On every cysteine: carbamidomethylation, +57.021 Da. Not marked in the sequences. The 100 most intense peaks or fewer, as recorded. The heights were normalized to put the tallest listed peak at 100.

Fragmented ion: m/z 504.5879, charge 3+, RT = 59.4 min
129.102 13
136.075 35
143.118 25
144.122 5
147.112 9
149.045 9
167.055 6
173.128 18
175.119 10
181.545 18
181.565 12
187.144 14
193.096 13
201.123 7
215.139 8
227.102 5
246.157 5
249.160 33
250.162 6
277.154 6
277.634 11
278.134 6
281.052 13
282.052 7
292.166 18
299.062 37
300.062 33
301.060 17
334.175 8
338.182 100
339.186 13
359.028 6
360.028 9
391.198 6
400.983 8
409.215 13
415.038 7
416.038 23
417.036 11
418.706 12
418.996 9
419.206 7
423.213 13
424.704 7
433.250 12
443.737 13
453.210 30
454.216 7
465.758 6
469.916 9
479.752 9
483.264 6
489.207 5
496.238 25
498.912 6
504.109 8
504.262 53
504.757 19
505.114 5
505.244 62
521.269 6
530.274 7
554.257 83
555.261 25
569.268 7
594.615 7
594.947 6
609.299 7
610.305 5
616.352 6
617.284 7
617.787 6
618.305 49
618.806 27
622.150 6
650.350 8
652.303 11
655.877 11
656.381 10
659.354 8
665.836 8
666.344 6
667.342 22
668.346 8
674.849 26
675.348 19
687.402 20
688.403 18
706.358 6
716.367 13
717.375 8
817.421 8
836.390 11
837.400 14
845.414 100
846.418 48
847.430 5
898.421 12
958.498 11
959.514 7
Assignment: YIRPEGEITDYR
Estimated probability: 99%
Alternatives: none close
Mods: none
Molecular formula: C67H102N18O22
Calculated mass: 1510.7416 Da
Intensity explained: 52%
Bonds covered: 10 of 11
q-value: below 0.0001
From protein: Interferon-stimulated gene 20 kDa protein (Isg20, Q9JL16)
Residues: 42-53
Protein's organism: Mus musculus
Stretches of unproven order: P4-E5
Peak assignments: {"136.08": "immonium Y", "175.12": "y1", "187.14": "IT-CO internal", "215.14": "IT internal", "227.10": "PE internal", "249.16": "a2", "250.16": "a2 M+1", "277.15": "b2", "277.63": "y4²⁺", "278.13": "y4²⁺ M+1", "334.18": "y5²⁺", "338.18": "y2", "339.19": "y2 M+1", "423.21": "b7²⁺", "433.25": "b3", "453.21": "y3", "454.22": "y3 M+1", "479.75": "b8²⁺", "498.91": "precursor-NH3³⁺", "521.27": "b9-H2O²⁺", "530.27": "b9²⁺", "554.26": "y4", "555.26": "y4 M+1", "609.30": "y10-H2O²⁺", "618.31": "y10²⁺", "618.81": "y10²⁺ M+1", "659.35": "b5", "665.84": "y11-H2O²⁺", "667.34": "y5", "668.35": "y5 M+1", "674.85": "y11²⁺", "675.35": "y11²⁺ M+1", "716.37": "b6", "717.38": "b6 M+1", "817.42": "a7", "836.39": "y7-NH3", "845.41": "b7", "846.42": "b7 M+1", "958.50": "b8"}

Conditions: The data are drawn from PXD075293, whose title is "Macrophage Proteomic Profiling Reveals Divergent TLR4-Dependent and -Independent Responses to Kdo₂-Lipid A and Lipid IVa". Sampled organism(s): Mus musculus. Sample conditions: strain: immortalized bone-marrow-derived macrophages (iBMDM); material: cells; genotype: wild type; treatment: Pam3CSK4 priming then transfected Kdo2-lipid A (double stimulation); time: 6 h priming then 24 h transfection. Digestion enzyme: trypsin. Acquired on LTQ Orbitrap Elite with HCD.